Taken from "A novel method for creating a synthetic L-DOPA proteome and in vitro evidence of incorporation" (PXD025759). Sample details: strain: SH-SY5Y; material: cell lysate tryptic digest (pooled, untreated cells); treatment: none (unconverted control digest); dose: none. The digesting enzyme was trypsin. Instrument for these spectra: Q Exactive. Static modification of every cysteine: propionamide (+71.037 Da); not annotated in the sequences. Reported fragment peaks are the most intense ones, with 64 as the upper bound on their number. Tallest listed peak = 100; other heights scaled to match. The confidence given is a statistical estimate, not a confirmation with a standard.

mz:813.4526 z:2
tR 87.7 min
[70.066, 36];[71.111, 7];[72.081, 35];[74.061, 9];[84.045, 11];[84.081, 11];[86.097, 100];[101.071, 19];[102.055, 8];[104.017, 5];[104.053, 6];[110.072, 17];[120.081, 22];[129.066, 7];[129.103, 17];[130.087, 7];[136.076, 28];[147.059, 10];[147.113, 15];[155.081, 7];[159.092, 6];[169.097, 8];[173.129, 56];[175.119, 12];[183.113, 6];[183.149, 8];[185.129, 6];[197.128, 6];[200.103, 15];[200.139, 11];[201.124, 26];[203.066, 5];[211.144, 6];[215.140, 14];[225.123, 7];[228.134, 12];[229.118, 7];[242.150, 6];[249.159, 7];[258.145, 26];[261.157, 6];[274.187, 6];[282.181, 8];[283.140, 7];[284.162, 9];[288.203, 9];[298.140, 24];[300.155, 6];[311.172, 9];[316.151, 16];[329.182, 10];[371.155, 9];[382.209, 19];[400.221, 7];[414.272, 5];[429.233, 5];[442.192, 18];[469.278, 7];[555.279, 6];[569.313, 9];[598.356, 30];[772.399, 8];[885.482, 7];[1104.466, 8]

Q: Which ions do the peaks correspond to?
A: y1 147.113, y4 414.272, y6 598.356, y7 772.399, y8 885.482, b2 201.124, b3 258.145, b4 329.182, b5 400.221, y1-18 129.103, y1-17 130.087, b2-18 183.113, b4-18 311.172, b5-18 382.209, a1 74.061, a2 173.129, int GA-28 101.071, int GA 129.066, int GP 155.081, int PI-28 183.149, int AL 185.129, int GAA 200.103, int PI 211.144, int VGA 228.134, int LD 229.118, int ALD 300.155, immonium P 70.066, immonium V 72.081, immonium K-17 84.081, immonium L/I 86.097

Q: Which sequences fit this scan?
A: TVGAALDILCPSGPIK, probability 99%

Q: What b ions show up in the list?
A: b2, b3, b4 and b5.